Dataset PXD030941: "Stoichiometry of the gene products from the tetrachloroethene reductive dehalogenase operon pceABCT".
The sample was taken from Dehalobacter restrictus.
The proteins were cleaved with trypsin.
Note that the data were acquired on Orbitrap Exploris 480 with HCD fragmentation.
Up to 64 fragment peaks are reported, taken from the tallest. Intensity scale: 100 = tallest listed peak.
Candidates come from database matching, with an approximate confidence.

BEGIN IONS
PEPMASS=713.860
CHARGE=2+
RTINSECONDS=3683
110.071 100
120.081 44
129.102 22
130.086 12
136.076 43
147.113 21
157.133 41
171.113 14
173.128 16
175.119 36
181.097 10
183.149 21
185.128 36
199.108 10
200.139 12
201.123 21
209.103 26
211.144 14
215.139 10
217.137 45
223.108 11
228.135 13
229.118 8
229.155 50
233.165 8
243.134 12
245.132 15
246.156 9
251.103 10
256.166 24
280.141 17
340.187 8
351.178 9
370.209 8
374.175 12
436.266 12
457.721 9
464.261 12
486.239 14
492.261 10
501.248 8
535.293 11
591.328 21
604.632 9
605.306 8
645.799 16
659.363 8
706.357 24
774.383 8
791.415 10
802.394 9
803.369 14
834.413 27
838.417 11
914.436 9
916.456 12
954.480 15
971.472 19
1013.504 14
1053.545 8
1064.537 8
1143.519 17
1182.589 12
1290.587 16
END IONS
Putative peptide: MIEVYSVESELK, probability 99%
PTMs: none; Formula: C63H103N13O22S; Calculated mass: 1425.7061 Da; Intensity explained: 20%; Bond coverage: 5 of 11; Protein: Uncharacterized protein (GQ588_09490, A0A857DK65); Residues: 1-12; Observed mass: 1425.705 Da
Marked peaks:
y1-H2O	129.102
y1-NH3	130.086
Imm-Y	136.076
y1	147.113
a2	217.137
b2	245.132
b3	374.175
y7-NH3	774.383
y7	791.415
y8	954.480
y9	1053.545
y10	1182.589
Likely interfering peptide: ALAAHALSIFGDHQDVMSVR, charge 3, m/z 713.37; its peaks: y1 175.119, b2 185.128, b3 256.166, b5 464.261, y4 492.261, y5 591.328, y6 706.357, y7 834.413, y8 971.472, y10 1143.519, y11 1290.587